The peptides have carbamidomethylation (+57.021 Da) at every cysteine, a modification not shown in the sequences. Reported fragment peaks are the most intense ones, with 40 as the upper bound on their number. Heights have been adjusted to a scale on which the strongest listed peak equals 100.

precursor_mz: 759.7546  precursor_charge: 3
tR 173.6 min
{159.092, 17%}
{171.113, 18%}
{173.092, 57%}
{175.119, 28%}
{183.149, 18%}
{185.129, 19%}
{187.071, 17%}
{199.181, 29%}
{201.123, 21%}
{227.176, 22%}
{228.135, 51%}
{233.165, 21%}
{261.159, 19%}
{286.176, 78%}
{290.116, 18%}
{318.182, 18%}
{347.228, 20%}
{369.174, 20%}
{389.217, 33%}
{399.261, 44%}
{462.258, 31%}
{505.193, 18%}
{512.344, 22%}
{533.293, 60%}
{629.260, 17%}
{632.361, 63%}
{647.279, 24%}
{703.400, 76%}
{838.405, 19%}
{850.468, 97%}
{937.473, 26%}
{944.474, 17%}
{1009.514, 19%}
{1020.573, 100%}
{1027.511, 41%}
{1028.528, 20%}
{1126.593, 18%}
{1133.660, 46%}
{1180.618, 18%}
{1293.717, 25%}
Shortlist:
#1 TAILLMDDATVLGIFAVADTVK [99%]
Theoretical neutral mass: 2276.2338 Da | Precursor mass error: +3.6 ppm | Bonds covered: 13 of 21 | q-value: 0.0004 | Protein: Lead/cadmium-transporting ATPase (Cation efflux ATPase) (cadA, Q1LKZ4) | Residues: 788-809 | Residues whose order the peaks leave open: T1-A2, M6-A9, T10-V11, G13-I14, T20-K22
Identified fragments: 171.113 -> internal-LG; 173.092 -> b2+; 185.129 -> internal-AI; 187.071 -> internal-DA; 199.181 -> internal-IL-CO; 201.123 -> internal-TV; 227.176 -> internal-IL; 233.165 -> internal-IF-CO; 261.159 -> internal-IF; 286.176 -> b3+; 318.182 -> internal-GIF; 347.228 -> y3+; 389.217 -> internal-GIFA; 399.261 -> b4+; 462.258 -> y4+; 512.344 -> b5+; 533.293 -> y5+; 632.361 -> y6+; 703.400 -> y7+; 850.468 -> y8+; 944.474 -> b9+; 1020.573 -> y10+; 1027.511 -> b10-H2O+; 1133.660 -> y11+

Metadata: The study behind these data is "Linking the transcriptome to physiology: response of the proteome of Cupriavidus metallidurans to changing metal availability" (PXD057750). Material from Cupriavidus metallidurans CH34 was analysed. Sample conditions: medium: Tris-buffered mineral salt medium with sodium gluconate. The digesting enzyme was trypsin. Instrument and fragmentation method: Orbitrap Exploris 480, HCD.